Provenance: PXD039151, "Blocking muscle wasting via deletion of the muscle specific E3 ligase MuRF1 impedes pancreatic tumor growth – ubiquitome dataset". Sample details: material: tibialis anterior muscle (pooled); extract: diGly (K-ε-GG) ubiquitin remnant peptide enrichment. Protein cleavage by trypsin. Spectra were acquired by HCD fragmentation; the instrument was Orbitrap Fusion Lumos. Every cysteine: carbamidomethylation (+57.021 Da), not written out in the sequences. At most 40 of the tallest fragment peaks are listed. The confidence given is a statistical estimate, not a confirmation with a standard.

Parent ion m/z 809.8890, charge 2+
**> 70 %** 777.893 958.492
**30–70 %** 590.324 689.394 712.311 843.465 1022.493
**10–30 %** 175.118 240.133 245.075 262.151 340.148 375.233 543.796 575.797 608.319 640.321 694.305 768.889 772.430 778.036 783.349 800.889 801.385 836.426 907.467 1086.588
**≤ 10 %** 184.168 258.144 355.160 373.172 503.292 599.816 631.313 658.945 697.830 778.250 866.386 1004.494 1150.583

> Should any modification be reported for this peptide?
Yes, specifically cyclisation to pyroglutamate on the N-terminus and oxidation on M8.

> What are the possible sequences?
(-17.03)-QLDEKDAM(+15.99)VSQLSR
Probability: 0.99
Other possibilities: -

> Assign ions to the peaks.
175.118 y(1)
262.151 y(2)
375.233 y(3)
503.292 y(4)
590.324 y(5)
689.394 y(6)
836.426 y(7)
907.467 y(8)
1022.493 y(9)
1150.583 y(10)
575.797 y(10)(2+)
640.321 y(11)(2+)
697.830 y(12)(2+)
340.148 b(3)
712.311 b(6)
783.349 b(7)
772.430 y(7)-CH4SO
843.465 y(8)-CH4SO
958.492 y(9)-CH4SO
1086.588 y(10)-CH4SO
543.796 y(10)-CH4SO(2+)
608.319 y(11)-CH4SO(2+)
631.313 y(11)-H2O(2+)
694.305 b(6)-H2O
866.386 b(8)-CH4SO
777.893 p-CH4SO(2+)
800.889 p-H2O(2+)
801.385 p-NH3(2+)
240.133 int(EK-H2O)
245.075 int(DE)
258.144 int(EK)
355.160 int(DEK-H2O)
373.172 int(DEK)

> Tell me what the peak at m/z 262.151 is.
m/z 262.151 is identified as y(2), representing the last 2 residues (SR), charge 1+.

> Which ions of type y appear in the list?
y1, y2, y3, y4, y5, y6, y7, y8, y9, y10, y11 and y12.

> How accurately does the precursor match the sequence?
Referenced to the computed m/z of 809.8907, the error is -2.1 ppm.

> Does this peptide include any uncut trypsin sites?
1 altogether: after K5.